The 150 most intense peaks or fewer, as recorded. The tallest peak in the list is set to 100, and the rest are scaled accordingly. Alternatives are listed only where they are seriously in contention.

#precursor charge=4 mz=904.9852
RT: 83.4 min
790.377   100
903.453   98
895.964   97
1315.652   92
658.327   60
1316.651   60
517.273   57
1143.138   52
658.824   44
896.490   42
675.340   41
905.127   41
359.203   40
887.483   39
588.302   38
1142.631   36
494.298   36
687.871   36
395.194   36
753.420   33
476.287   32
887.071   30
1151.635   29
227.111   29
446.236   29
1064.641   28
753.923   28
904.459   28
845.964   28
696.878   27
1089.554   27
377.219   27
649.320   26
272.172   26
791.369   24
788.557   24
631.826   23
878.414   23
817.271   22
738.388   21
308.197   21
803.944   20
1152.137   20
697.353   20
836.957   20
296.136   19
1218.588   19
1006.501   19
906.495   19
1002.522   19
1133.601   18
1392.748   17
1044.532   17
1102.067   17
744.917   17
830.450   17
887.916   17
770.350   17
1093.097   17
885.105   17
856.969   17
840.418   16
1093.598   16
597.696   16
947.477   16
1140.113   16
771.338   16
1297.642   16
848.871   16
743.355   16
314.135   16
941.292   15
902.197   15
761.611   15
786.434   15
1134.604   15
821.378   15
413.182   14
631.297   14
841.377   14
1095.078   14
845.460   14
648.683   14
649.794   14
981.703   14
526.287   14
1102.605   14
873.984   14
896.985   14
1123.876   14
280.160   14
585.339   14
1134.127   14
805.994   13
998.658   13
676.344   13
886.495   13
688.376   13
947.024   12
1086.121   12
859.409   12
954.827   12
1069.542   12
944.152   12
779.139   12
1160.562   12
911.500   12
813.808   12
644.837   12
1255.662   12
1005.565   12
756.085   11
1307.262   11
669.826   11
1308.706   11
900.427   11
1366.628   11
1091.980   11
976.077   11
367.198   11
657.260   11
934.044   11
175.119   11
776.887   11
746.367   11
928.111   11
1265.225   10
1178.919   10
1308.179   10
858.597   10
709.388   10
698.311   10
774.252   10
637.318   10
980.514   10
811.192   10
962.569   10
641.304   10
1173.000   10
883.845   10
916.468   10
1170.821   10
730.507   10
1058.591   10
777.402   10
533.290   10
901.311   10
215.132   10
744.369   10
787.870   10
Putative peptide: KHELEINTVQSILTTTPPLSVPESVIDSAASSPR
Reliability: good, 90%
Other possibilities: none
Formula: C157H262N42O55
Calculated mass: 3615.8996 Da
Precursor mass error: +3.3 ppm
Explained intensity: 42%
Cleavages seen: 15 of 33
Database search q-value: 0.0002
Taxon: Toxoplasma gondii
Assignments:
- 175.119: y1
- 272.172: y2
- 359.203: y3
- 446.236: y4
- 517.273: y5
- 675.340: y7
- 790.377: y8
- 1002.522: y10
- 1089.554: y11
- 1218.588: y12
- 1315.652: y13
- 658.327: y13^2
- 1392.748: b12
- 696.878: b12^2
- 753.420: b13^2
- 803.944: b14^2
- 1058.591: b19^2
- 1151.635: b21^2
- 1297.642: y13-H2O
- 649.320: y13-H2O^2
- 895.964: y18-H2O^2
- 367.198: b6-NH3^2
- 631.826: b11-NH3^2
- 687.871: b12-H2O^2
- 845.460: b15-H2O^2
- 1093.097: b20-H2O^2
- 1142.631: b21-H2O^2
- 308.197: int PPL
- 314.135: int PES
- 494.298: int PPLSV
- 526.287: int PESVI
- 658.824: y13^2 M+1
- 676.344: y7 M+1
- 688.376: b12-H2O^2 M+1
- 753.923: b13^2 M+1
- 845.964: b15-H2O^2 M+1
- 1093.598: b20-H2O^2 M+1
- 1143.138: b21-H2O^2 M+1
- 1152.137: b21^2 M+1
- 1316.651: y13 M+1

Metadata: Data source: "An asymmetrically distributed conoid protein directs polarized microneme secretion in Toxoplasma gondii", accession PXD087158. Material from Toxoplasma gondii ME49 was analysed. Sample details: extract: streptavidin enrichment of biotinylated proteins, in-gel tryptic digest. Proteolytic enzyme: trypsin.